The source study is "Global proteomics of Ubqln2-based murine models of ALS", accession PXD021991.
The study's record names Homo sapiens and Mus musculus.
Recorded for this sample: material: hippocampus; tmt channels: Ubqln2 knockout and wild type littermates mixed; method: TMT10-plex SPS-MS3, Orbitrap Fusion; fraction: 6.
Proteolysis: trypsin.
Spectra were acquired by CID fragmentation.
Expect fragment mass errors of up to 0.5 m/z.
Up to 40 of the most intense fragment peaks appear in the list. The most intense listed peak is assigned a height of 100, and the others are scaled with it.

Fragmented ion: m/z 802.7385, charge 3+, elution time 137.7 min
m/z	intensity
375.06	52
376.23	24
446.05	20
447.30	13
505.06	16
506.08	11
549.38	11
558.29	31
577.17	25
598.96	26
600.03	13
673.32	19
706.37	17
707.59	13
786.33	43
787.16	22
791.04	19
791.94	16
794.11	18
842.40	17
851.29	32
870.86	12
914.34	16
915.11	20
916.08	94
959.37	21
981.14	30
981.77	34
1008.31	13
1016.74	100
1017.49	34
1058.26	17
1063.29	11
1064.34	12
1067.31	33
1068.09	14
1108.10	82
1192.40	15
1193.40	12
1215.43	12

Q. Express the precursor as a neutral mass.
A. 2405.194 Da, calculated as (m/z − 1.00728) × 3.

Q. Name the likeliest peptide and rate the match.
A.
1) (+229.16)-TSSPAIQNSVEDELEMATVR 99%

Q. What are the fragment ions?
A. 375.06 (y3), 446.05 (y4), 505.06 (b3), 558.29 (b9^2), 577.17 (y5), 598.96 (b10-H2O^2), 673.32 (b5), 706.37 (y6), 786.33 (b6), 787.16 (b6+i), 794.11 (b13^2), 851.29 (b14^2), 914.34 (b7), 981.14 (b16^2), 1016.74 (b17^2), 1063.29 (y9), 1067.31 (b18^2), 1192.40 (y10), 1193.40 (y10+i)

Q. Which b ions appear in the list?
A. b3, b5, b6, b7, b9, b13, b14, b16, b17 and b18.

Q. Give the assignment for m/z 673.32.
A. At m/z 673.32: b5, corresponding to the first 5 residues (TSSPA), charge 1+.

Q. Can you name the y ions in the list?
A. y3, y4, y5, y6, y9 and y10.